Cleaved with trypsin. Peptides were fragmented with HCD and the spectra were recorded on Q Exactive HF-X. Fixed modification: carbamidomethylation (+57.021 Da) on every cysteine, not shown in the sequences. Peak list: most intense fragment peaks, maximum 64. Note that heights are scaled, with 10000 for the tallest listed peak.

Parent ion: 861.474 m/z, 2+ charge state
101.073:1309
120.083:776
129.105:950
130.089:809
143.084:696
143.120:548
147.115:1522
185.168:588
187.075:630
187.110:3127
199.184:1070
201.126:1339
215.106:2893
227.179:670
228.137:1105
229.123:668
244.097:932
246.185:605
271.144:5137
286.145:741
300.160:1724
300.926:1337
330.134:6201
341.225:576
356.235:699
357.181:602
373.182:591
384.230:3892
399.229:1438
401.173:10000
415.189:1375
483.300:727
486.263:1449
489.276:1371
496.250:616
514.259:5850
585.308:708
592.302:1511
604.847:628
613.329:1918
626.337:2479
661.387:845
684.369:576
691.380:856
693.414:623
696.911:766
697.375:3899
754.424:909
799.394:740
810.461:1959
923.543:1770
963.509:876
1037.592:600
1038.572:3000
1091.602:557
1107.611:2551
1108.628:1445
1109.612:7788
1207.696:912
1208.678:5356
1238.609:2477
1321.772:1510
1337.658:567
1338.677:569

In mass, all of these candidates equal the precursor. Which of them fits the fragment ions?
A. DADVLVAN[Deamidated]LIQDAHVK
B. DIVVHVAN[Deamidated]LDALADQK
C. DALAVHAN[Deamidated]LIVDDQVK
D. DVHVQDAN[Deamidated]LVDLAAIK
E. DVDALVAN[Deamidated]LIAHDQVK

Answer: E (DVDALVAN[Deamidated]LIAHDQVK). Count of matched b and y ions: 17 for A, 2 for B, 5 for C, 3 for D and 21 for E.

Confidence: 99%
Marked peaks: {"imm. Q": 101.073, "y1-H2O+": 129.105, "y1-NH3+": 130.089, "y1+": 147.115, "DA internal": 187.075, "a2+": 187.110, "LI-CO internal": 199.184, "N[Deamidated]L-CO internal": 201.126, "b2+": 215.106, "LI internal": 227.179, "QV internal": 228.137, "N[Deamidated]L internal": 229.123, "DQ internal": 244.097, "y2+": 246.185, "VDA internal": 286.145, "DAL internal": 300.160, "b3+": 330.134, "y3-H2O+": 356.235, "VDAL internal": 399.229, "b4+": 401.173, "a5+": 486.263, "y4+": 489.276, "b5-H2O+": 496.250, "b5+": 514.259, "y11++": 604.847, "b6+": 613.329, "y5+": 626.337, "y12++": 661.387, "b7+": 684.369, "y13++": 696.911, "y6+": 697.375, "y14++": 754.424, "b8+": 799.394, "y7+": 810.461, "y8+": 923.543, "y9+": 1038.572, "y10-H2O+": 1091.602, "y10+": 1109.612, "y11+": 1208.678, "y12+": 1321.772}